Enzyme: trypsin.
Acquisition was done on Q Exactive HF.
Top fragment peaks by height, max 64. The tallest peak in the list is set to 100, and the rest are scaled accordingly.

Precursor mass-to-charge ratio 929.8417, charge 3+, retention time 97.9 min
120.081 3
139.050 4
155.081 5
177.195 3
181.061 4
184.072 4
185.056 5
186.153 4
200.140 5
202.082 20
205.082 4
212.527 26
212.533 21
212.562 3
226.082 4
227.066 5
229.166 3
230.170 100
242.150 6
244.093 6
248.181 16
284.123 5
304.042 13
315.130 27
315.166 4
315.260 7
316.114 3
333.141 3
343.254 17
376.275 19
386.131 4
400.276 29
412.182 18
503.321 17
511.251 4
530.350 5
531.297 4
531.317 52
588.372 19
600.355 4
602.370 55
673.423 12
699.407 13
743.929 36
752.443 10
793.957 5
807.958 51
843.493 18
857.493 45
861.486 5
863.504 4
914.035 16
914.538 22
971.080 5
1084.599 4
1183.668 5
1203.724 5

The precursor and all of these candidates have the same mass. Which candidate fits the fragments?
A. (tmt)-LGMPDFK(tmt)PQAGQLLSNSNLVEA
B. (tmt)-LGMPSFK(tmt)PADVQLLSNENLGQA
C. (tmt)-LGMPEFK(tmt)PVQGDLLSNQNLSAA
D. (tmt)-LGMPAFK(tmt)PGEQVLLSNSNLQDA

D. The matched b and y ions number 3 for A, 3 for B, 3 for C and 12 for D.

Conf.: very high, 99%
Fragment matches:
  120.08 imm. F
  155.08 internal PG
  184.07 internal SN-H2O
  202.08 internal SN
  205.08 y2
  230.17 cleaved tag
  242.15 internal LQ
  244.09 internal QD
  284.12 internal PGE
  315.13 y3-H2O
  315.17 internal LSN
  315.26 a1
  316.11 y3-NH3
  333.14 y3
  343.25 b1
  400.28 b2
  412.18 internal PGEQ
  503.32 a3
  511.25 internal PGEQV
  531.32 b3
  602.37 b7^2
  673.42 internal PAFK(tmt)
  699.41 b5
  743.93 b10^2
  807.96 b11^2
  857.49 b12^2
  914.04 b13^2
  914.54 b13^2 iso1
  1203.72 b7